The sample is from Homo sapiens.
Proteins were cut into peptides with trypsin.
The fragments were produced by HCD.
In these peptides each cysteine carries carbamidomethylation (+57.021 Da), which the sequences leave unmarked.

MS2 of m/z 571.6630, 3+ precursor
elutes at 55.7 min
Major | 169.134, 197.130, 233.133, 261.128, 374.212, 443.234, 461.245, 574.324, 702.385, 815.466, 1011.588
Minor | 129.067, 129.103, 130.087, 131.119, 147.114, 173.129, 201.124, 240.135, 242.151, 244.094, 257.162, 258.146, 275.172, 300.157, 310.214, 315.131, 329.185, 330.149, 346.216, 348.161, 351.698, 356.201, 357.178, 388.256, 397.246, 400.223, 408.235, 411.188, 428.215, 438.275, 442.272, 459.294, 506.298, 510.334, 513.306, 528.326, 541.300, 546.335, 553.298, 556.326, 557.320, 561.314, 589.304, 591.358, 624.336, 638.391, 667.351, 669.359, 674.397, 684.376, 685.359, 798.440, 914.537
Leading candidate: M(+15.99)LLSLQPVLQDAIQK (prob. 99%)
PTMs: oxidation on M1; Formula: C76H133N19O23S; Mass error: +7.5 ppm; Explained intensity: 85%; Protein: Mediator of RNA polymerase II transcription subunit 13 (MED13, Q9UHV7); Protein positions: 1281-1295; Observed mass: 1711.967 Da; Order not fixed by the main ion series: M1-L2, Q10-D11
Marked peaks: y1-H2O = 129.10; y1-NH3 = 130.09; y1 = 147.11; internal LS-CO = 173.13; b2-CH4SO = 197.13; internal LS = 201.12; a2 = 233.13; internal LQ = 242.15; internal QD = 244.09; y2-H2O = 257.16; y2-NH3 = 258.15; b2 = 261.13; y2 = 275.17; internal DAI = 300.16; b3-CH4SO = 310.21; internal QDA = 315.13; internal SLQ = 329.19; a3 = 346.22; y6++ = 351.70; b3-H2O = 356.20; internal LQD = 357.18; b3 = 374.21; y3 = 388.26; b4-CH4SO = 397.25; y7++ = 408.24; internal LQDA = 428.22; internal LQPV = 438.28; y4-NH3 = 442.27; b4-H2O = 443.23; y4 = 459.29; b4 = 461.25; y9++ = 506.30; b5-CH4SO = 510.33; a5 = 546.34; internal PVLQD = 553.30; b5-H2O = 556.33; y10-H2O++ = 561.31; b5 = 574.32; internal PVLQDA = 624.34; b6-CH4SO = 638.39; a6 = 674.40; b6-H2O = 684.38; b6-NH3 = 685.36; b6 = 702.39; y7-NH3 = 798.44; y7 = 815.47; y8 = 914.54; b9 = 1011.59